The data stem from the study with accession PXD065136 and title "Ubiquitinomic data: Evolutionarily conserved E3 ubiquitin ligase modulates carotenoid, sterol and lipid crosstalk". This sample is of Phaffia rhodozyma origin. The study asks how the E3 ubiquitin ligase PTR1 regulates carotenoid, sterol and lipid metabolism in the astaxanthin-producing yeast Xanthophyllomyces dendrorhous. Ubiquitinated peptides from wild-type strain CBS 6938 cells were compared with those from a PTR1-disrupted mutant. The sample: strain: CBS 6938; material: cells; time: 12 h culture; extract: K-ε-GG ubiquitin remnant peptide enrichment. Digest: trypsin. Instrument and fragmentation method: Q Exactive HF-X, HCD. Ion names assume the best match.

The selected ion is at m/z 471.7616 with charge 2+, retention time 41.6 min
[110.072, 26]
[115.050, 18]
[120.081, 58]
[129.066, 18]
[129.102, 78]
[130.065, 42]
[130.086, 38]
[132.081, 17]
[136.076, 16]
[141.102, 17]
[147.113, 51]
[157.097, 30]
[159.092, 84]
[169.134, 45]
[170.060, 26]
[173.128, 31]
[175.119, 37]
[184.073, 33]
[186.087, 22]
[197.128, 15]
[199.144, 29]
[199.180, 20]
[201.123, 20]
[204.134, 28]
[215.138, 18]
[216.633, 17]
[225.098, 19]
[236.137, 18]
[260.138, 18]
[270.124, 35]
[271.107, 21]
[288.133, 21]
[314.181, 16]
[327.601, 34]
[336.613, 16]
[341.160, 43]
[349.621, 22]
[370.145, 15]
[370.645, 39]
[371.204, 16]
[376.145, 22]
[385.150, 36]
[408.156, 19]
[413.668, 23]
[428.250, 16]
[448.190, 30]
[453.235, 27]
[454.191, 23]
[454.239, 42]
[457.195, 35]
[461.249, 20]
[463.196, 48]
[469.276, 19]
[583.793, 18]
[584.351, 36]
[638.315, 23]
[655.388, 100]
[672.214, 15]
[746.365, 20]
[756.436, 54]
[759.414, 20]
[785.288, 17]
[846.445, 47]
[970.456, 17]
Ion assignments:
y1	175.12
y4++	236.14
y5	584.35
y6	655.39
y7	756.44
b2	288.13
b2-H2O	270.12
b3-H2O	341.16
b4-H2O	454.24
a2	260.14
imm W	159.09
Match: WTAIPAQR
Match confidence: very strong
Formula: C43H67N13O11
Precursor error: +0.4 ppm
Share of listed intensity explained: 26%
Backbone bonds with an ion: 5 of 7
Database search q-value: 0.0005
Protein: Heat shock protein (A0A0F7SVV0)
Species: Phaffia rhodozyma
Order not fixed by the main ion series: P5-Q7